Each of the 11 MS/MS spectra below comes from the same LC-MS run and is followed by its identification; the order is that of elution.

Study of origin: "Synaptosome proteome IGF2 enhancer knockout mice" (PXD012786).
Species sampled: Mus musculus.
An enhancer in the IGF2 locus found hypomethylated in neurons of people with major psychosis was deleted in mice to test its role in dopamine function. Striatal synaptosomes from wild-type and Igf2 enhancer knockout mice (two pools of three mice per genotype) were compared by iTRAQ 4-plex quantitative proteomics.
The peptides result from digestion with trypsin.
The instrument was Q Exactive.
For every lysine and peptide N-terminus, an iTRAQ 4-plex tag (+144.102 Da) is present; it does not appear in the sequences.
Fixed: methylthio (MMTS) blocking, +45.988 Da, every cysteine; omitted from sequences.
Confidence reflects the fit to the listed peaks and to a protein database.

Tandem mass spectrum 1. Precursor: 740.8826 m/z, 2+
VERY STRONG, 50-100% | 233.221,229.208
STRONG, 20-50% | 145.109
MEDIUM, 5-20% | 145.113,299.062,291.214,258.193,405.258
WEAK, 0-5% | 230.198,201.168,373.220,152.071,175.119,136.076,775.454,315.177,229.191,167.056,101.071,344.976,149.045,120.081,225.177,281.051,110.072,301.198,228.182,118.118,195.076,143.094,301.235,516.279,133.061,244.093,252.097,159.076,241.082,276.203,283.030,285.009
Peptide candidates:
#1 IEEGM[+15.9949]DQINK | 90%
Precursor mass error: +1.6 ppm
Explained intensity: 17%
Neutral mass: 1479.751 Da
Annotated peaks: 291.214 y_1 | 405.258 y_2 | 258.193 b_1 | 516.279 b_3 | 230.198 a_1 | 101.071 Q immonium | 145.109 cleaved tag

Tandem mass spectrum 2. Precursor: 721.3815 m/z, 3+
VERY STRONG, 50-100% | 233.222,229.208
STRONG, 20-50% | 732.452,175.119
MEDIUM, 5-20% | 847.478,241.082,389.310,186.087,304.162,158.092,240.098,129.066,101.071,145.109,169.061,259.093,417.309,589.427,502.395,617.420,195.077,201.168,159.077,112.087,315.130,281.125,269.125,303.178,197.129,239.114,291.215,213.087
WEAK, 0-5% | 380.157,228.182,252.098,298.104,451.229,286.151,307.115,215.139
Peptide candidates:
#1 KLSDDNTIGQEEIQQR | 90%
Precursor mass error: +0.4 ppm
Explained intensity: 32%
Taxon: Mus musculus
Neutral mass: 2161.123 Da
Annotated peaks: 175.119 y_1 | 303.178 y_2 | 417.309 b_1 | 617.420 b_3 | 732.452 b_4 | 847.478 b_5 | 158.092 y_1-NH3 | 286.151 y_2-NH3 | 389.310 a_1 | 502.395 a_2 | 589.427 a_3 | 315.130 int(GQE) | 101.071 Q immonium | 112.087 R-NH3 immonium | 145.109 cleaved tag

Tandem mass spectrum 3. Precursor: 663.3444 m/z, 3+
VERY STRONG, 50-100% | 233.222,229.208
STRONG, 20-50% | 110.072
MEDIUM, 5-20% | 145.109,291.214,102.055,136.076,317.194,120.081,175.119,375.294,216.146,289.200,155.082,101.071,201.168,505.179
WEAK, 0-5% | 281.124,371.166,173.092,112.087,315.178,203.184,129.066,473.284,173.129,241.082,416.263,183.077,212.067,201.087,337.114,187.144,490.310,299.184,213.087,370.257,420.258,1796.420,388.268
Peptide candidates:
#1 ATVGQAEEATIDHTEK | 90%
Precursor mass error: +0.6 ppm
Explained intensity: 26%
Taxon: Mus musculus
Neutral mass: 1987.011 Da
Annotated peaks: 291.214 y_1 | 420.258 y_2 | 216.146 b_1 | 317.194 b_2 | 416.263 b_3 | 473.284 b_4 | 299.184 b_2-H2O | 289.200 a_2 | 388.268 a_3 | 101.071 Q immonium | 102.055 E immonium | 110.072 H immonium | 145.109 cleaved tag

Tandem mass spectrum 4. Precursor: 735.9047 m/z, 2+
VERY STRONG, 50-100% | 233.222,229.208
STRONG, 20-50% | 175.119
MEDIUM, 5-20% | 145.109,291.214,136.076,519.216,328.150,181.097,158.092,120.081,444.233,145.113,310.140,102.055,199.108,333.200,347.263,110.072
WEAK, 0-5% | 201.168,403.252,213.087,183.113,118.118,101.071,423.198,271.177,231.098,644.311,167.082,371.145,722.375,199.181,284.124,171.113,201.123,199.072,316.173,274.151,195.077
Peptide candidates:
#1 GNQAEPTEVIIR | 90%
Precursor mass error: -0.8 ppm
Explained intensity: 18%
Taxon: Mus musculus
Neutral mass: 1469.795 Da
Annotated peaks: 175.119 y_1 | 316.173 b_2 | 444.233 b_3 | 644.311 b_5 | 158.092 y_1-NH3 | 271.177 y_2-NH3 | 101.071 Q immonium | 102.055 E immonium | 145.109 cleaved tag

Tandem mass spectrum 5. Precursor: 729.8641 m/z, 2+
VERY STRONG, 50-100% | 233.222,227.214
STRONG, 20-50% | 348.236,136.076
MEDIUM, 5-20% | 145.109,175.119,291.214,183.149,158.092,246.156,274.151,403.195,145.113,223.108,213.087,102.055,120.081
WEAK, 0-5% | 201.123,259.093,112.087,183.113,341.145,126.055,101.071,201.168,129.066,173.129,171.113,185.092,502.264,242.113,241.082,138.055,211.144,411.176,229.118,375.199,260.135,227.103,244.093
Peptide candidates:
#1 EEVASTVSSSYR | 90%
Precursor mass error: +1.1 ppm
Explained intensity: 23%
Taxon: Mus musculus
Neutral mass: 1457.714 Da
Annotated peaks: 175.119 y_1 | 274.151 b_1 | 403.195 b_2 | 502.264 b_3 | 158.092 y_1-NH3 | 246.156 a_1 | 375.199 a_2 | 102.055 E immonium | 112.087 R-NH3 immonium | 136.076 Y immonium | 145.109 cleaved tag

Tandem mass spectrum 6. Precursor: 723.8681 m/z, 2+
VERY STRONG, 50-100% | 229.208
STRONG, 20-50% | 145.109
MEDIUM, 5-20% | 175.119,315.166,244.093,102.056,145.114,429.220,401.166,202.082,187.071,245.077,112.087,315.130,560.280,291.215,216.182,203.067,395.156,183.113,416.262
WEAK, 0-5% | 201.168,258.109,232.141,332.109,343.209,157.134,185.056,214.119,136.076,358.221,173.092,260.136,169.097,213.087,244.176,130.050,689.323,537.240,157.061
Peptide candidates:
#1 VNSDEVGGEALGR | 90%
Precursor mass error: -1.1 ppm
Explained intensity: 26%
Neutral mass: 1445.722 Da
Annotated peaks: 175.119 y_1 | 232.141 y_2 | 416.262 y_4 | 244.176 b_1 | 358.221 b_2 | 560.280 b_4 | 689.323 b_5 | 216.182 a_1 | 102.056 E immonium | 112.087 R-NH3 immonium | 145.109 cleaved tag

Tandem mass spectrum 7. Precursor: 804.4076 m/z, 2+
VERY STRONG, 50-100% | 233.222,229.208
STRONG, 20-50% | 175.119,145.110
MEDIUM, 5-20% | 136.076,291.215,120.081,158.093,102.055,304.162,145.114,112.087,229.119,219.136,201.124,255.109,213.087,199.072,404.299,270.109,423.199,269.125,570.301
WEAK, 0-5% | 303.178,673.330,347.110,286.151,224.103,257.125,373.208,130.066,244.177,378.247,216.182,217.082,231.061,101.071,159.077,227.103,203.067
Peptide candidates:
#1 VAGM[+15.9949]DVELTVEER | 90%
Precursor mass error: +0.8 ppm
Explained intensity: 23%
Taxon: Mus musculus
Neutral mass: 1606.801 Da
Annotated peaks: 175.119 y_1 | 304.162 y_2 | 244.177 b_1 | 158.093 y_1-NH3 | 286.151 y_2-H2O | 570.301 b_5-CH4SO | 216.182 a_1 | 102.055 E immonium | 112.087 R-NH3 immonium | 145.110 cleaved tag

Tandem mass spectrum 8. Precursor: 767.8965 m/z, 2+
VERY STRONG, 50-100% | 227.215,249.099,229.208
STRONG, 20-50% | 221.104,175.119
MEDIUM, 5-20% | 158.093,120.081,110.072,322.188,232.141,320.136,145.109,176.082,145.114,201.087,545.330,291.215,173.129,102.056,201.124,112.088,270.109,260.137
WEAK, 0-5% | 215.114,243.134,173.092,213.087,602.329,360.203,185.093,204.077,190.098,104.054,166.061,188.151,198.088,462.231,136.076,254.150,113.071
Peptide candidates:
#1 QSLEASLAETEGR | 90%
Precursor mass error: +1.8 ppm
Explained intensity: 18%
Neutral mass: 1533.778 Da
Annotated peaks: 175.119 y_1 | 232.141 y_2 | 462.231 y_4 | 360.203 b_2 | 602.329 b_4 | 158.093 y_1-NH3 | 215.114 y_2-NH3 | 102.056 E immonium | 112.088 R-NH3 immonium | 145.109 cleaved tag

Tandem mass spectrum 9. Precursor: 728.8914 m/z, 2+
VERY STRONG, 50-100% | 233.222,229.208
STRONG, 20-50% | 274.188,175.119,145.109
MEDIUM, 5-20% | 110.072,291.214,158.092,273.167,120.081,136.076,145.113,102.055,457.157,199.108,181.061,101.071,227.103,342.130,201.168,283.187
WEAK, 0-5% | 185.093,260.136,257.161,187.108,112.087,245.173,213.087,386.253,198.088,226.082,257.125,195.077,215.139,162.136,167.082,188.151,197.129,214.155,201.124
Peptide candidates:
#1 QLLIDPEDDVR | 90%
Precursor mass error: -0.6 ppm
Explained intensity: 31%
Neutral mass: 1455.768 Da
Annotated peaks: 175.119 y_1 | 274.188 y_2 | 273.167 b_1 | 386.253 b_2 | 158.092 y_1-NH3 | 257.161 y_2-NH3 | 245.173 a_1 | 342.130 int(DPE) | 457.157 int(DPED) | 101.071 Q immonium | 102.055 E immonium | 112.087 R-NH3 immonium | 145.109 cleaved tag

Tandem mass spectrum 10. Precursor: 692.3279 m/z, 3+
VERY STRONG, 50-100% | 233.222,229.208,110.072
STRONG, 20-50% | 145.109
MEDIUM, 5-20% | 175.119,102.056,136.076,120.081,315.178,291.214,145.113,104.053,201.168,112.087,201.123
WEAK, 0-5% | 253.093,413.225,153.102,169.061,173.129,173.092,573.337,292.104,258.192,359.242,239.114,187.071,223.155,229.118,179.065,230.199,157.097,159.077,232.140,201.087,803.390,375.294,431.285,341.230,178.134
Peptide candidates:
#1 LTVDDDVAEGTMVGDHTR | 90%
Precursor mass error: -6.7 ppm
Explained intensity: 33%
Neutral mass: 2073.962 Da
Annotated peaks: 175.119 y_1 | 413.225 y_3 | 258.192 b_1 | 359.242 b_2 | 573.337 b_4 | 803.390 b_6 | 341.230 b_2-H2O | 230.199 a_1 | 102.056 E immonium | 104.053 M immonium | 110.072 H immonium | 112.087 R-NH3 immonium | 145.109 cleaved tag

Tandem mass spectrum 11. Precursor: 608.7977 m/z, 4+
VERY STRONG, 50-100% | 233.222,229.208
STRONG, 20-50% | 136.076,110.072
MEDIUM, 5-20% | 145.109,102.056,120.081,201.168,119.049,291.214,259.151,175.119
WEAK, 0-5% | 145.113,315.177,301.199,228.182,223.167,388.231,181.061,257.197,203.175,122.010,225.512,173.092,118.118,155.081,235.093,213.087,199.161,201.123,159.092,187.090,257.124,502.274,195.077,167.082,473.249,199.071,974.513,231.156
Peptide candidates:
#1 NVDKNDEAEYVCIAENK | 90%
Precursor mass error: -4.4 ppm
Explained intensity: 21%
Taxon: Mus musculus
Neutral mass: 2431.162 Da
Annotated peaks: 291.214 y_1 | 259.151 b_1 | 473.249 b_3 | 974.513 b_6 | 388.231 y_2-NH3 | 231.156 a_1 | 102.056 E immonium | 136.076 Y immonium | 145.109 cleaved tag